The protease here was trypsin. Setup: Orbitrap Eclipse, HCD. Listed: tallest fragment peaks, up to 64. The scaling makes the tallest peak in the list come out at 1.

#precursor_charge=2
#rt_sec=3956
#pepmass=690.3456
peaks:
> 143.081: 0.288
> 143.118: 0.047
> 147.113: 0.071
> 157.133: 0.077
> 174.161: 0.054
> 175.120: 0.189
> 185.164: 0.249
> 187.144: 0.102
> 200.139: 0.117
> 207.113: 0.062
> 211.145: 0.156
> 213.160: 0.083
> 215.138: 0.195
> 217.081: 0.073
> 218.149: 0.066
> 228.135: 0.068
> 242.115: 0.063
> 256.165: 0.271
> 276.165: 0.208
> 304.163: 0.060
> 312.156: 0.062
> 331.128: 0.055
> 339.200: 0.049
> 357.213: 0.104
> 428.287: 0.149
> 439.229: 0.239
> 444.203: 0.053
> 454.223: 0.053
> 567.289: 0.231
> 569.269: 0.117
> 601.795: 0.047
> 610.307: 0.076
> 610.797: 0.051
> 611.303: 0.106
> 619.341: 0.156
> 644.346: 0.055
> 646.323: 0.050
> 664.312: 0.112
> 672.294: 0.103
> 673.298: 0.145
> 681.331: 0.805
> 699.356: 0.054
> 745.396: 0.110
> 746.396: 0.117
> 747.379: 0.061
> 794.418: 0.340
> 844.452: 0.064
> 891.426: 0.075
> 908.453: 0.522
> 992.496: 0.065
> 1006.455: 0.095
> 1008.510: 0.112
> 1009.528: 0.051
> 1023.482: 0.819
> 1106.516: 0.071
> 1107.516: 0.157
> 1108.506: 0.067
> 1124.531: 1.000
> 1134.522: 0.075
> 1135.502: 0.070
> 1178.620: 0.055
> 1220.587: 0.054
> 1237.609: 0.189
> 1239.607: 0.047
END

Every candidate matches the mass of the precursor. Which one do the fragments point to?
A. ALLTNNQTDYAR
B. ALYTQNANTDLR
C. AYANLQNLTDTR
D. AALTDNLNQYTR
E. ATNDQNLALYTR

AALTDNLNQYTR, option D.

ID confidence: 0.99
Ion assignments: 1124.531 -> y9, 1023.482 -> y8, 681.331 -> y5, 908.453 -> y7, 794.418 -> y6, 143.081 -> b2, 256.165 -> b3, 439.229 -> y3, 567.289 -> y4, 276.165 -> y2, 215.138 -> int. LT, 175.120 -> y1, 1237.609 -> y10, 1107.516 -> y9-NH3, 200.139 -> int. NL-CO, 664.312 -> y5-NH3, 357.213 -> b4, 187.144 -> int. LT-CO, 1006.455 -> y8-NH3, 610.307 -> y10-H2O(2+), 891.426 -> y7-NH3, 217.081 -> int. TD, 1106.516 -> y9-H2O, 228.135 -> int. NL, 1220.587 -> y10-NH3, 454.223 -> b5-H2O, 610.797 -> y10-NH3(2+), 646.323 -> y11-NH3(2+), 339.200 -> b4-H2O